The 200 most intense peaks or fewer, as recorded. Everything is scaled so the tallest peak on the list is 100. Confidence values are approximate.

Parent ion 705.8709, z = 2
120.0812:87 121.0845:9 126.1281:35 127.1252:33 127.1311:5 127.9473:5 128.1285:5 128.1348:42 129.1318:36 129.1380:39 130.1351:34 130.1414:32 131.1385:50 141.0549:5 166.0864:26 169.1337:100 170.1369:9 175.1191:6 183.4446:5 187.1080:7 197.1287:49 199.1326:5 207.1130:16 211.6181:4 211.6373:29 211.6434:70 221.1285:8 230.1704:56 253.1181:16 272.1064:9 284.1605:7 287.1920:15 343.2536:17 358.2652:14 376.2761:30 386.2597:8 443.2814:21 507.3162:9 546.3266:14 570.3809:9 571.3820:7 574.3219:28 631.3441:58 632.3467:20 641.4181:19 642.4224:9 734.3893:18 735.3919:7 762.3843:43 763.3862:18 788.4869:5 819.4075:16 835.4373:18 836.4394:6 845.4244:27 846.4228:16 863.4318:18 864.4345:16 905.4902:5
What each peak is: 166.0864 y1; 253.1181 y2; 287.1920 b1; 386.2597 b2; 443.2814 b3; 574.3219 b4; 631.3441 b5; 762.3843 b6; 863.4318 b7; 819.4075 y8-H2O; 845.4244 b7-H2O; 358.2652 a2; 546.3266 a4; 734.3893 a6; 835.4373 a7; 169.1337 internal VP-CO; 187.1080 internal VS; 197.1287 internal VP; 284.1605 internal PVS; 120.0812 imm F; 230.1704 intact tag; 126.1281 tag reporter; 127.1252 tag reporter; 127.1311 tag reporter; 128.1285 tag reporter; 128.1348 tag reporter; 129.1318 tag reporter; 129.1380 tag reporter; 130.1351 tag reporter; 130.1414 tag reporter; 131.1385 tag reporter; 121.0845 imm F isotope; 170.1369 internal VP-CO isotope; 632.3467 b5 isotope; 735.3919 a6 isotope; 763.3862 b6 isotope; 836.4394 a7 isotope; 846.4228 b7-H2O isotope; 864.4345 b7 isotope
Best match: (+229.16)-GVGMGMTVPVSF, 0.99
Formula: C60[13C]4H104N13[15N]O17S2; Monoisotopic mass: 1409.7250 Da; Precursor error: +1.6 ppm; Explained intensity: 80%; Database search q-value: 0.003; From protein: Heme-binding protein 1 (Hebp1, Q9R257); Location: 73-84; Organism: Mus musculus; Observed mass: 1409.727 Da; Specificity: one end was not made by the enzyme; Residues whose order the peaks leave open: V8-V10

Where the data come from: The sample originates from Mus musculus. Experimental condition: material: liver. enzyme=trypsin. Instrument | Q Exactive HF.